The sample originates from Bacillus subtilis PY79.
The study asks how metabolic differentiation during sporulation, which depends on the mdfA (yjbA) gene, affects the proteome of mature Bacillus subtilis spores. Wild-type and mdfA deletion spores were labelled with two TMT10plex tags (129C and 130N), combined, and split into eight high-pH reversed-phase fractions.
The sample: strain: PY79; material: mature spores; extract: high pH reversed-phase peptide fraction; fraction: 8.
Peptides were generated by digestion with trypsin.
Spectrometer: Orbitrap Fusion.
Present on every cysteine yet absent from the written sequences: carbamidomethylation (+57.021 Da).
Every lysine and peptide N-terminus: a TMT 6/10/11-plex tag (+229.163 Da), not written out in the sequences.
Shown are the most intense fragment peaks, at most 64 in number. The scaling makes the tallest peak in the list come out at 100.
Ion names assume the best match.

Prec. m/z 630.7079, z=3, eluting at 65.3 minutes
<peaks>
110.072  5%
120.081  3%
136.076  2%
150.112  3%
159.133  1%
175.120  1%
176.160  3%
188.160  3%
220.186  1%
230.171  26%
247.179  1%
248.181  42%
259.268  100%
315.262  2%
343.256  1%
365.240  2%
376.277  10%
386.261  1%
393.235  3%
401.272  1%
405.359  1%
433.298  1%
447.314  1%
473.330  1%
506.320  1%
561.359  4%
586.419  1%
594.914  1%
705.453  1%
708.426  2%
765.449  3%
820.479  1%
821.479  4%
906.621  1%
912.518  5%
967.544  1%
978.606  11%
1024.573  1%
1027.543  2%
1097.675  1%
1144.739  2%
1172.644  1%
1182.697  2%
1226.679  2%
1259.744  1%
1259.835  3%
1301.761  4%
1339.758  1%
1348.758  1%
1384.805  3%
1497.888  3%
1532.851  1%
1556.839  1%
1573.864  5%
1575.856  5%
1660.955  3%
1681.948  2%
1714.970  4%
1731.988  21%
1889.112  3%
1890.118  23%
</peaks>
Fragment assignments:
376.277 y1
561.359 y3
708.426 y4
765.449 y5
912.518 y6
1027.543 y7
1384.805 y8
1497.888 y9
393.235 b1
506.320 b2
978.606 b4
1182.697 b6
365.240 a1
1890.118 p
120.081 Imm-F
136.076 Imm-Y
230.171 intact tag
Best hit: YIKDFGFGQK (99%)
Formula: C82[13C]12H143N16[15N]3O21; Precursor mass error: -0.0 ppm; Explained intensity: 30%; Species: Bacillus subtilis; Precursor neutral mass: 1889.102 Da